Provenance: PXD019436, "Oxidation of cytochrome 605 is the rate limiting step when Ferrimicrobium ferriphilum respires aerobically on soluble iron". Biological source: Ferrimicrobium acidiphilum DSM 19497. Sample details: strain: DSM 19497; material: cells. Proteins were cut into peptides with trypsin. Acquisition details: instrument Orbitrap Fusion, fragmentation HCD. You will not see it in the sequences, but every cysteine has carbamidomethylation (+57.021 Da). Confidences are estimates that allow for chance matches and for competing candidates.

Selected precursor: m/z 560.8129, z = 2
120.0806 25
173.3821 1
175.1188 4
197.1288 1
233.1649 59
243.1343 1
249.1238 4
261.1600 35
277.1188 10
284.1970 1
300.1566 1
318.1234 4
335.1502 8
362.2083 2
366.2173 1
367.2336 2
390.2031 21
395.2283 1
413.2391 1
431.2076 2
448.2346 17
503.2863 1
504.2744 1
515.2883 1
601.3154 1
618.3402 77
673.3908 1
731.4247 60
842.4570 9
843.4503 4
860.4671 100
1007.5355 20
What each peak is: 175.1188 -> y1+, 335.1502 -> y2+, 448.2346 -> y3+, 618.3402 -> y5+, 731.4247 -> y6+, 366.2173 -> y6++, 860.4671 -> y7+, 1007.5355 -> y8+, 504.2744 -> y8++, 261.1600 -> b2+, 390.2031 -> b3+, 503.2863 -> b4+, 673.3908 -> b6+, 318.1234 -> y2-NH3+, 431.2076 -> y3-NH3+, 601.3154 -> y5-NH3+, 842.4570 -> y7-H2O+, 233.1649 -> a2+, 362.2083 -> a3+, 243.1343 -> int EL, 249.1238 -> int FE-CO, 277.1188 -> int FE, 284.1970 -> int LGL, 300.1566 -> int ELG, 413.2391 -> int ELGL, 120.0806 -> imm F
Sequence: LFELGLICR (prob. 99%)
PTMs: only the fixed ones | Elemental formula: C51H85N13O13S | Taxon: Ferrimicrobium acidiphilum | Stretches of unproven order: G5-L6